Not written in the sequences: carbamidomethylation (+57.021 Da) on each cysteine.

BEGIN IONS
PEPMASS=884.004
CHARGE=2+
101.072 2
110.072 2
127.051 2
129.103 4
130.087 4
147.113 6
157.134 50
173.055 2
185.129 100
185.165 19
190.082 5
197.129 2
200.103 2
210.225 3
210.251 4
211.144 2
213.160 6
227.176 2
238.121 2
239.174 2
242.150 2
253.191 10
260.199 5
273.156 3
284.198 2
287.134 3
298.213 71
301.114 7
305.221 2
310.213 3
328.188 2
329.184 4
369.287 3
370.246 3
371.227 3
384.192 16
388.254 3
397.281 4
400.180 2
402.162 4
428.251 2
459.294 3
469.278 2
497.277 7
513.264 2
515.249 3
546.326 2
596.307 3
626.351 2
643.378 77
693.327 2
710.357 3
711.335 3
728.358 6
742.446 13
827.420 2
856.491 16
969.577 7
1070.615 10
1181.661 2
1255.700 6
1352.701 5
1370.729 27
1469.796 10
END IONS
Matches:
1. AILVN[Deamidated]GQTLNVPSAQIK [high]
PTMs: deamidation on N5
Elemental formula: C78H135N21O25
Monoisotopic mass: 1765.9938 Da
Matched intensity: 84%
Cleavages seen: 14 of 16
Measured neutral mass: 1765.993 Da
Order taken from the database: A1-I2, G6-Q7
Labelled peaks:
y1	147.113
y2	260.199
y3	388.254
y4	459.294
y5	546.326
y6	643.378
y7	742.446
y8	856.491
y9	969.577
y10	1070.615
y12	1255.700
y13	1370.729
y14	1469.796
b2	185.129
b3	298.213
b4	397.281
y1-H2O	129.103
y1-NH3	130.087
y3-H2O	370.246
y3-NH3	371.227
y6-NH3	626.351
y11-NH3	1181.661
a2	157.134
a4	369.287
internal N[Deamidated]G	173.055
internal LV-CO	185.165
internal VP	197.129
internal AQ	200.103
internal LV	213.160
internal IL	227.176
internal QI	242.150
internal GQT	287.134
internal N[Deamidated]GQ	301.114
internal LVN[Deamidated]	328.188
internal TLN	329.184
internal VN[Deamidated]GQ	400.180
internal N[Deamidated]GQT	402.162
internal TLNV	428.251
Imm-Q	101.072

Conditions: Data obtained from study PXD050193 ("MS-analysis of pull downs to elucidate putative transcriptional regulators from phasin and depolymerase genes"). The sample was obtained from Cupriavidus necator H16. Biotinylated promoter DNA on streptavidin magnetic beads pulled down proteins from French-press lysates. Eluates were separated by SDS-PAGE, then in-gel reduced, alkylated and trypsin-digested, and desalted on C18 StageTips. Analysis used a 50 cm C18 nanoLC column on a Q Exactive HF, DDA top10 HCD. Conditions of this sample: strain: Re2058/pCB113 (derived from H16); material: promoter pull-down eluate from crude protein extract; medium: mineral salts medium with canola oil and urea; treatment: promoter DNA pull-down. Protease: trypsin. Source instrument: Q Exactive HF. Charge deconvolution was applied to those fragments whose charge was readable.